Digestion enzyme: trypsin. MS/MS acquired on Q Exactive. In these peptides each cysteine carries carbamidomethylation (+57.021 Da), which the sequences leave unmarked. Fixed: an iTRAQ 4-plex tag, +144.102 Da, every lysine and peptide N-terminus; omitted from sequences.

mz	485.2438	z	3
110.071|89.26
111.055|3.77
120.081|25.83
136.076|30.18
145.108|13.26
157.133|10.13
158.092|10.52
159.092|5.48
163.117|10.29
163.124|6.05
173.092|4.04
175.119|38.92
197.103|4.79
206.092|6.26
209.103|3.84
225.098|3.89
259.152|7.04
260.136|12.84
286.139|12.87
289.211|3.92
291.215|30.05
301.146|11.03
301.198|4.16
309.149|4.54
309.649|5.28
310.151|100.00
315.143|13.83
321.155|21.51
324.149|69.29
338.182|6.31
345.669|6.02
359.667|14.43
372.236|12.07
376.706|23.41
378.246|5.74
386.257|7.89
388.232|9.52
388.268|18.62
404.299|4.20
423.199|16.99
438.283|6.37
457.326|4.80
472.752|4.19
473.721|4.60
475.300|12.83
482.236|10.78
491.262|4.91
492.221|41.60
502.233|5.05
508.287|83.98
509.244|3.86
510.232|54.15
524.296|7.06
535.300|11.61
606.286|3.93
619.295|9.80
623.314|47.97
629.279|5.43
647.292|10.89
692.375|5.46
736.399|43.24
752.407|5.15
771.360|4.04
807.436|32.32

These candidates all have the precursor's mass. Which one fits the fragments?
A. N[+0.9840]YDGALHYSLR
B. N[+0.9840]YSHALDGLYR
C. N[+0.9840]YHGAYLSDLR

Answer: B (N[+0.9840]YSHALDGLYR). Match counts for b and y ions: 4 for A, 15 for B and 4 for C.

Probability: 0.98
Marked peaks: imm. H = 110.071, y4 = 508.287, b4^2 = 324.149, b3 = 510.232, y5 = 623.314, y6 = 736.399, b3-H2O = 492.221, y1 = 175.119, y7 = 807.436, imm. Y = 136.076, y2-NH3 = 321.155, b2 = 423.199, b5^2 = 359.667, b4-H2O^2 = 315.143, cleaved tag = 145.108, internal LDG = 286.139, b1 = 260.136, b4 = 647.292, a3 = 482.236, y1-NH3 = 158.092, a4 = 619.295, y2 = 338.182, b4-H2O = 629.279, b8^2 = 502.233, y4-NH3 = 491.262, internal SH-CO = 197.103, b7^2 = 473.721, y8^2 = 472.752, y5-NH3 = 606.286, internal SH = 225.098, internal HA = 209.103